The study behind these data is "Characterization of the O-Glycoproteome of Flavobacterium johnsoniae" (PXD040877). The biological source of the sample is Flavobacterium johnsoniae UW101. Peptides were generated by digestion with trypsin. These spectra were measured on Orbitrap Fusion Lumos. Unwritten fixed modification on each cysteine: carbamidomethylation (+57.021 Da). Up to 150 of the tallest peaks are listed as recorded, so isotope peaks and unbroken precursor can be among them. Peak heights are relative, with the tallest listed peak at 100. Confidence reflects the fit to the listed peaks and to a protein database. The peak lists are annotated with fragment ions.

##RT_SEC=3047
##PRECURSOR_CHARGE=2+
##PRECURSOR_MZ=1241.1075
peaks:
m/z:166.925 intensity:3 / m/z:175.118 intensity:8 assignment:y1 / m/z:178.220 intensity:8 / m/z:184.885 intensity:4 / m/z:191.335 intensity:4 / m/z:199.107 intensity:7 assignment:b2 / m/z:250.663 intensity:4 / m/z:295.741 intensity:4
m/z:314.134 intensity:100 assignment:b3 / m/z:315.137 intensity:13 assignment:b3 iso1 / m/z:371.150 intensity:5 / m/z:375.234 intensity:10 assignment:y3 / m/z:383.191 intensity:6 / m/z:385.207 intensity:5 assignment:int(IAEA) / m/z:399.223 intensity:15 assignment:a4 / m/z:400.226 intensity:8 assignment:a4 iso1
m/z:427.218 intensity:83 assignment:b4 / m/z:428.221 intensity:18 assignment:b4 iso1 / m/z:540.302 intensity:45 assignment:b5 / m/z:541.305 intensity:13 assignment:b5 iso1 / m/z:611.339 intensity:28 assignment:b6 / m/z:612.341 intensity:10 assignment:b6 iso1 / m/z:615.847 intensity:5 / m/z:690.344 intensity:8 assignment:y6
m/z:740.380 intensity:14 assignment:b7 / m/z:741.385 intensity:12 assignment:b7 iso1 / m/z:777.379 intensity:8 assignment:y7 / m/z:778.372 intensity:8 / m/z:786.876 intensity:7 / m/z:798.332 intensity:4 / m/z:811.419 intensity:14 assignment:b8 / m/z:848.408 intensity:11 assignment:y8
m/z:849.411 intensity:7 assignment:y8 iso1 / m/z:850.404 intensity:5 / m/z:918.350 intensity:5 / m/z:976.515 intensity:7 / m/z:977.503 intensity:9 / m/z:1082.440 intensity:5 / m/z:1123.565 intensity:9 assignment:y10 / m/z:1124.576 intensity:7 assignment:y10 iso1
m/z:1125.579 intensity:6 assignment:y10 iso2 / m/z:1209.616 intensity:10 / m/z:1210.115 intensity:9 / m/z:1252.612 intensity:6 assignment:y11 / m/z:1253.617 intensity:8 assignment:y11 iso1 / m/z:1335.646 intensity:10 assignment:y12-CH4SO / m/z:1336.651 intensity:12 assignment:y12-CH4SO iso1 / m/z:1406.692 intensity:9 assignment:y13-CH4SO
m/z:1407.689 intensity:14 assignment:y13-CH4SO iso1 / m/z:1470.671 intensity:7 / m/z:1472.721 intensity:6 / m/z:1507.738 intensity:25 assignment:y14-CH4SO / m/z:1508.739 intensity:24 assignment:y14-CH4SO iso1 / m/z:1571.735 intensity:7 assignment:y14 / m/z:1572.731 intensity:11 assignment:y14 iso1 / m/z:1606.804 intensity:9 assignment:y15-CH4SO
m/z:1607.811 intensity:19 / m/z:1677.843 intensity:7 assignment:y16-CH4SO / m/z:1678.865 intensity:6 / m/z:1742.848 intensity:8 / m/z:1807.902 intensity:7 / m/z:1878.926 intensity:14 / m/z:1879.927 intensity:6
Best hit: (+26)-TADLIAEAVTAM(ox)EFKASAEDISR, high, 90%
Calculated mass: 2480.2105 Da
Error: -4.0 ppm
Share of listed intensity explained: 76%
Taxon: Flavobacterium johnsoniae
Precursor neutral mass: 2480.200 Da